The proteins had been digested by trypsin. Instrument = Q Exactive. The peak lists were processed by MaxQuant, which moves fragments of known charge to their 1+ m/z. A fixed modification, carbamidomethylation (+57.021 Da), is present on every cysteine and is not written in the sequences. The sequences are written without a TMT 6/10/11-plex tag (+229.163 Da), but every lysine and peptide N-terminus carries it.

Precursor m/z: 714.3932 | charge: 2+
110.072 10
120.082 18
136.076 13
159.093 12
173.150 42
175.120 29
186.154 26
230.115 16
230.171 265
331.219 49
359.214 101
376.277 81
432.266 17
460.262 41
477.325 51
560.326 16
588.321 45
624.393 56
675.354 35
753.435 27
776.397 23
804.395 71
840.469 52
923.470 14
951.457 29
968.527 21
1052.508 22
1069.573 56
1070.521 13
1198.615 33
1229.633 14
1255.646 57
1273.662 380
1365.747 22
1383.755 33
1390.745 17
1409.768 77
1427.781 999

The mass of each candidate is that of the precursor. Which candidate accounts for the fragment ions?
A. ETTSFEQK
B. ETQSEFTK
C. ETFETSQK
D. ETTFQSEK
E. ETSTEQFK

ETQSEFTK, option B. For the b and y ions, the match counts are 6 for A, 14 for B, 6 for C, 7 for D and 6 for E.

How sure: 99%
Peak identities: 1427.781: p; 230.171: intact tag; 359.214: b1; 376.277: y1; 804.395: b5; 624.393: y3; 1069.573: y7; 840.469: y5; 477.325: y2; 331.219: a1; 588.321: b3; 460.262: b2; 675.354: b4; 951.457: b6; 753.435: y4; 776.397: a5; 1052.508: b7; 968.527: y6; 120.082: imm. F; 432.266: a2; 560.326: a3; 923.470: a6